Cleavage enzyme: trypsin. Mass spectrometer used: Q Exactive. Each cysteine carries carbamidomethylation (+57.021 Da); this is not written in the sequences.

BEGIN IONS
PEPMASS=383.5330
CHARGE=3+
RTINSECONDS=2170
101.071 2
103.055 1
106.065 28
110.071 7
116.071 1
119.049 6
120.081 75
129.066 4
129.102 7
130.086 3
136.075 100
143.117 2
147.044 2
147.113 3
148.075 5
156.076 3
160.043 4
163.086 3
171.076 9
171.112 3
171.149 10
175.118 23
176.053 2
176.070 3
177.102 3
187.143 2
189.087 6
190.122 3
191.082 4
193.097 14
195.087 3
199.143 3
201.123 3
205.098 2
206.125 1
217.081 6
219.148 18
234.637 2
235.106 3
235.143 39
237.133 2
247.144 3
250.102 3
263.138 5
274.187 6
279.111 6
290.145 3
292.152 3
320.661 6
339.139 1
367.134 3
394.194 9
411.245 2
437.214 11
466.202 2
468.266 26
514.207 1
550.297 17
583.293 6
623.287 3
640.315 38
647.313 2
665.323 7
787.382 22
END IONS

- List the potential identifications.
  #1 YVVFGDGHVR, confident

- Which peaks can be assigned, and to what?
  imm(Y) 136.075
imm(F) 120.081
a2+ 235.143
y6+ 640.315
y4+ 468.266
y1+ 175.118
y7+ 787.382
internal-VF-CO 219.148
internal-VV-CO 171.149
y7++ 394.194
imm(H) 110.071
y2+ 274.187
y5+ 583.293
y6++ 320.661
b2+ 263.138
internal-GH 195.087
y6-NH3+ 623.287
internal-VV 199.143
internal-GDGH 367.134
internal-VF 247.144
internal-FG-CO 177.102
y5++ 292.152
y3+ 411.245
y4++ 234.637
internal-HV 237.133
internal-FG 205.098
y3++ 206.125

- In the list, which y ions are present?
  y1, y2, y3, y4, y5, y6 and y7.

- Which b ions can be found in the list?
  b2.

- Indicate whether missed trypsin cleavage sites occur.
  None were missed.